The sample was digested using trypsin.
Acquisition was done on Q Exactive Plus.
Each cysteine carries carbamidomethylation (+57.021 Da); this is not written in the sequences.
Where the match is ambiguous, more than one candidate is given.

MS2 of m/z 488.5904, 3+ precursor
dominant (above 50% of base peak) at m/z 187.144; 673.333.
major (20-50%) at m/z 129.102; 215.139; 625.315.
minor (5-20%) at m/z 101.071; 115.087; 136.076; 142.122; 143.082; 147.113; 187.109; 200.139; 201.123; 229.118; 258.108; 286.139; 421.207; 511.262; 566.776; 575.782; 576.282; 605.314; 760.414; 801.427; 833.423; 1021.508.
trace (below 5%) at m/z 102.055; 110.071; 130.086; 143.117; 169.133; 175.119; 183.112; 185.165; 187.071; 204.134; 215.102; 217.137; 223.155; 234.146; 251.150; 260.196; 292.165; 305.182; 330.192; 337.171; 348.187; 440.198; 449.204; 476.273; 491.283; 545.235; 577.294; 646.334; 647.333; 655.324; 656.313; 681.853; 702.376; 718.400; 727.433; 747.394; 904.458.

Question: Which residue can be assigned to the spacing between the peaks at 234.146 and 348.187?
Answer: Observed difference: 114.041. Matching residue: asparagine (N). Residue mass: 114.043.

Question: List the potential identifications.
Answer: TIVEGYKPPMNSK (prob. 0.99)

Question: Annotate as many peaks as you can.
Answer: {"147.11": "y1 +K", "234.15": "y2 +S", "348.19": "y3 +N", "576.28": "y5 +PM", "673.33": "y6 +P", "337.17": "y6^2", "801.43": "y7 +K", "1021.51": "y9 +GY", "511.26": "y9^2", "575.78": "y10^2 +E", "625.32": "y11^2 +V", "681.85": "y12^2 +I", "215.14": "b2 +TI", "129.10": "y1-H2O", "130.09": "y1-NH3", "655.32": "y6-H2O", "656.31": "y6-NH3", "566.78": "y10-H2O^2", "187.14": "a2", "187.07": "int(EG)", "201.12": "int(VE-CO)", "229.12": "int(VE)", "286.14": "int(VEG)", "292.17": "int(YK)", "440.20": "int(PPMN)", "449.20": "int(VEGY)", "102.06": "Imm-E", "136.08": "Imm-Y"}